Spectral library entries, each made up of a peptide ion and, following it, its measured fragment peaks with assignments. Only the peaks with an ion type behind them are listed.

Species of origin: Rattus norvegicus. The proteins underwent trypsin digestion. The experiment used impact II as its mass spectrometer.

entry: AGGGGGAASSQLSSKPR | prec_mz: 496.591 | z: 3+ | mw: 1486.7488
229.092: I = 58 [internal GGGG],
255.150: I = 29 [y2-NH3],
451.760: I = 18 [y8 2+],
487.303: I = 93 [y4],
566.315: I = 23 [y11 2+],
574.336: I = 76 [y5],
651.840: I = 31 [y14 2+],
687.427: I = 85 [y6],
708.867: I = 19 [y16 2+],
783.337: I = 21 [b11-H2O],
815.464: I = 76 [y7],
884.499: I = 22 [y8-H2O],
902.501: I = 100 [y8],
989.531: I = 38 [y9],
1060.579: I = 47 [y10]
//
ID confidence: 0.99